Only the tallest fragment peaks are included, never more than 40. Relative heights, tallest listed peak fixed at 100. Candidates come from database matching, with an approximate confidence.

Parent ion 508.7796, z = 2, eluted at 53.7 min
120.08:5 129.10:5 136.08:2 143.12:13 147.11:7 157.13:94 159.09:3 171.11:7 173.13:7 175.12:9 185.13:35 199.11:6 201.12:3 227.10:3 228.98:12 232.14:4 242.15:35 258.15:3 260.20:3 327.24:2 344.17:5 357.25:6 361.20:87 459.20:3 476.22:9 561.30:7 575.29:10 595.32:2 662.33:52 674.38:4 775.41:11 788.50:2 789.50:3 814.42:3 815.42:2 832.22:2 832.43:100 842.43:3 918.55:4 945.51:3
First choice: ALGLSVDWR
Chance of being right: 0.99
Next best: none
PTMs: none; Theoretical neutral mass: 1015.5451 Da; Error: -0.4 ppm; Matched intensity: 85%; Cleavages seen: 8 of 8; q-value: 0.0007; Observed mass: 1015.545 Da; Order taken from the database: none
Assigned peaks: y7 832.43, a2 157.13, y2 361.20, y5 662.33, b2 185.13, b3 242.15, int. LG-CO 143.12, y6 775.41, y4 575.29, y3 476.22, y1 175.12, int. LG 171.11, int. LS-CO 173.13, y2-NH3 344.17, imm. W 159.09, int. GLS 258.15, y8 945.51, int. LS 201.12, y7-H2O 814.42, y3-NH3 459.20

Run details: Experimental condition: organism: Metallosphaera javensis and Candidatus Micrarchaeota ARM-1; material: whole cells; treatment: co-culture with symbiont ARM-1. Protease: trypsin. The instrument in this experiment was Orbitrap Exploris 480; ions were fragmented by HCD.